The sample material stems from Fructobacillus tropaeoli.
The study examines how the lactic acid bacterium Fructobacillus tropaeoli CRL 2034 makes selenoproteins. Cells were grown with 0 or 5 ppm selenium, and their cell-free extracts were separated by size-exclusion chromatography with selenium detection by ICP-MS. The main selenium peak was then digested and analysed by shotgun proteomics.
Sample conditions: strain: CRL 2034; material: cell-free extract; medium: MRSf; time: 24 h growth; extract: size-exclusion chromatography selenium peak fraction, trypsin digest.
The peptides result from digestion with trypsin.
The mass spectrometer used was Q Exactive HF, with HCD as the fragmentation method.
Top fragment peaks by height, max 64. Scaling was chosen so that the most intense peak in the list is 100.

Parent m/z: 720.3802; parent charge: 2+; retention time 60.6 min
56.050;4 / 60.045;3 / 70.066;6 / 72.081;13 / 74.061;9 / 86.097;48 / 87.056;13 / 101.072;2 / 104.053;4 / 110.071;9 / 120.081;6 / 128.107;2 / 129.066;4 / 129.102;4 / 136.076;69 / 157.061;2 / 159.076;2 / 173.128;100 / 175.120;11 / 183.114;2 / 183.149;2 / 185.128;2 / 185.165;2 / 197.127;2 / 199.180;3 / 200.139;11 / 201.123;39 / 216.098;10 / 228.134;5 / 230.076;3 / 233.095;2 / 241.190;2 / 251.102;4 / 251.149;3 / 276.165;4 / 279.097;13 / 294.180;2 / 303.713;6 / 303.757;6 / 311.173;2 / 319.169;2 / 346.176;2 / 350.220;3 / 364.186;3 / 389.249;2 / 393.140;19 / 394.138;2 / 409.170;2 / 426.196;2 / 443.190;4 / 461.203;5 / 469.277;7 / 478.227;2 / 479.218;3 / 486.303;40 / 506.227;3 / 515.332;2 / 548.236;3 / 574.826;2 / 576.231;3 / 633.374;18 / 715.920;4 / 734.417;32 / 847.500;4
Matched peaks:
  175.120 y1 +R
  276.165 y2 +T
  389.249 y3 +L
  486.303 y4 +P
  633.374 y5 +F
  734.417 y6 +T
  847.500 y7 +I
  201.123 b2 +SI
  364.186 b3 +Y
  479.218 b4 +D
  469.277 y4-NH3
  183.114 b2-H2O
  346.176 b3-H2O
  461.203 b4-H2O
  576.231 b5-NH3
  60.045 a1
  173.128 a2
  200.139 int(NI-CO)
  228.134 int(NI)
  230.076 int(DN)
  251.102 int(YD-CO)
  279.097 int(YD)
  393.140 int(YDN)
  506.227 int(IYDN)
  70.066 immonium P
  74.061 immonium T
  86.097 immonium L/I
  87.056 immonium N
  120.081 immonium F
  136.076 immonium Y
Matches: {"SIYDNITFPLTR": "high"}
Mods: none
Calculated mass: 1438.7456 Da
Precursor mass error: +0.2 ppm
Share of listed intensity explained: 81%
Backbone bonds with an ion: 10 of 11
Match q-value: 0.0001
Protein match: ATPase component (PstB) (FTRO_0013610, A0A3F3GZ30)
Species: Fructobacillus tropaeoli
Neutral mass: 1438.746 Da
Order taken from the database: S1-I2